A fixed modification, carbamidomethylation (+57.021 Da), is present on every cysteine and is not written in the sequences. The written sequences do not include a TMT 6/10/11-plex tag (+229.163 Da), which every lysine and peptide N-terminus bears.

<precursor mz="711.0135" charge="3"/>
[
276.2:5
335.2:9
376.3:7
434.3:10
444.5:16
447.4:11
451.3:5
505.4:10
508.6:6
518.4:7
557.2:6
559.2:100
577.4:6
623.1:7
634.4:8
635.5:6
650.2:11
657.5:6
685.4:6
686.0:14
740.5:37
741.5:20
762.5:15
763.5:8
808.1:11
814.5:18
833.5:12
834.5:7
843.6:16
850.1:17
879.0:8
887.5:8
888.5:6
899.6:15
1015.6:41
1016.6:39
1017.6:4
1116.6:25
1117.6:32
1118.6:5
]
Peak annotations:
| m/z | ion |
|---|---|
| 335.2 | y2 |
| 434.3 | y3 |
| 444.5 | b5(2+) |
| 505.4 | y4 |
| 559.2 | y9(2+) |
| 577.4 | b3 |
| 623.1 | y10(2+) |
| 634.4 | y5 |
| 650.2 | b8(2+) |
| 685.4 | b9(2+) |
| 740.5 | b4 |
| 741.5 | b4 13C |
| 762.5 | y6 |
| 763.5 | y6 13C |
| 833.5 | y7 |
| 834.5 | y7 13C |
| 887.5 | b5 |
| 888.5 | b5 13C |
| 1015.6 | b6 |
| 1116.6 | y9 |
Best hit: AEFYFQPWAQEAVCR
Confidence: near certain, 99%
Runners-up: none
Modifications: only the fixed ones; Calculated monoisotopic mass: 2130.0196 Da; Error: -0.4 ppm; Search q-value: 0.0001; Protein: SWI/SNF-related matrix-associated actin-dependent regulator of chromatin subfamily D member 1 (SMARCD1, Q96GM5); Neutral mass: 2130.019 Da

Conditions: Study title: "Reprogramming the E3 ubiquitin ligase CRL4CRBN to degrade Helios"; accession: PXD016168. Taxon: Homo sapiens. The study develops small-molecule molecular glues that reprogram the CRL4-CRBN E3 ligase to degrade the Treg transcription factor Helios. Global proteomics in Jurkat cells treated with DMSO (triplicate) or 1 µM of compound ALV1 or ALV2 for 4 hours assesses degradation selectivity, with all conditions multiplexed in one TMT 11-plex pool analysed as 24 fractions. Sample conditions: run type: fraction series; strain: Jurkat; material: cells; health: T-cell acute lymphoblastic leukemia cell line; time: 4 hours; tmt channels: vehicle (DMSO) x3, ALV1 1 µM, ALV2 1 µM; fraction: 21. Proteins were digested with trypsin. The spectra come from Orbitrap Fusion Lumos, and fragmentation was by CID. MS2 resolution: low (0.5 m/z tolerance).